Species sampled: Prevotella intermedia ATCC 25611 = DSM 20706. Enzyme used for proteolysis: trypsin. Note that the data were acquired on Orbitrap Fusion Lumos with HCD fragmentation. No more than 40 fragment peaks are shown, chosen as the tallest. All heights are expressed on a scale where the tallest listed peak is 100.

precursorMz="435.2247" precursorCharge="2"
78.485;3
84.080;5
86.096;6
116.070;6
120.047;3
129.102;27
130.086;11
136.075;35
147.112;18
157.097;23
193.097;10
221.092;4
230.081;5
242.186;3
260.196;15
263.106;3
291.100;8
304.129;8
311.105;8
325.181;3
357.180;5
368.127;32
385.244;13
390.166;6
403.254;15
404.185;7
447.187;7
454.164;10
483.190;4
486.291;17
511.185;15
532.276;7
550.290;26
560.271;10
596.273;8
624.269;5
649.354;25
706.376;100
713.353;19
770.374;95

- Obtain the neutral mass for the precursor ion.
  Mass (neutral) 868.435 Da, computed as (m/z − 1.00728) × 2.

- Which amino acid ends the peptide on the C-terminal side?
  Lysine, written K.

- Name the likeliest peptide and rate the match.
  VGYM(+15.99)E(+14.02)LK
Probability: 90%

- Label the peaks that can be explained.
  84.080 (immonium K-NH3), 86.096 (immonium L/I), 129.102 (a2), 130.086 (y1-NH3), 136.075 (immonium Y), 147.112 (y1), 157.097 (b2), 193.097 (internal GY-CO), 221.092 (internal GY), 242.186 (y2-H2O), 260.196 (y2), 263.106 (internal M(+15.99)E(+14.02)-CO), 291.100 (internal M(+15.99)E(+14.02)), 311.105 (internal YM(+15.99)), 325.181 (y5-CH4SO^2), 357.180 (y5^2), 368.127 (internal GYM(+15.99)), 385.244 (y3-H2O), 403.254 (y3), 404.185 (internal M(+15.99)E(+14.02)L), 454.164 (internal YM(+15.99)E(+14.02)), 486.291 (y4-CH4SO), 511.185 (internal GYM(+15.99)E(+14.02)), 532.276 (y4-H2O), 550.290 (y4), 649.354 (y5-CH4SO), 706.376 (y6-CH4SO), 713.353 (y5), 770.374 (y6)